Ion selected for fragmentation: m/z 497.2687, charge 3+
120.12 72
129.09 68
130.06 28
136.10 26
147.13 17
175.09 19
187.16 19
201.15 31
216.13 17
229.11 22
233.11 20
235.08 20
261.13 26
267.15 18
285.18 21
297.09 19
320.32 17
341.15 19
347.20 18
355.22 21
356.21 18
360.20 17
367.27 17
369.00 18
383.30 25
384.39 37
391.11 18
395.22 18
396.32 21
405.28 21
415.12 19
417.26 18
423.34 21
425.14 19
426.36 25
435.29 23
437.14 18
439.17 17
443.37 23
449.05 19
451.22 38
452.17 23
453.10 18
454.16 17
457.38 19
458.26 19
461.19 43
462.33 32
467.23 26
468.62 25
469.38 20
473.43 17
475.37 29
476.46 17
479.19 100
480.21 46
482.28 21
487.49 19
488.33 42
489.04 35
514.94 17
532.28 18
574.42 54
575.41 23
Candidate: GVMEAVDTIVQSLK
Probability: 0.99
Other contenders: none found
Elemental formula: C64H112N16O22S
Intensity explained: 16%
From protein: Heat shock protein 60 (A0A913XXE1)
Location: 153-166
Organism: Exaiptasia diaphana
Precursor neutral mass: 1488.784 Da
Peak annotations: 129.09: a2 or y1-H2O; 147.13: y1; 347.20: y3; 417.26: b4; 475.37: y4; 488.33: b5; 574.42: y5; 575.41: y5 isotope

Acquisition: The sample derives from Exaiptasia diaphana. Sample details: material: host tissue fraction (symbionts removed). Proteins were subjected to digestion with trypsin. Precursors were fragmented using HCD; instrument: Orbitrap Fusion Lumos. The fragment scans are low resolution (about ±0.5 m/z).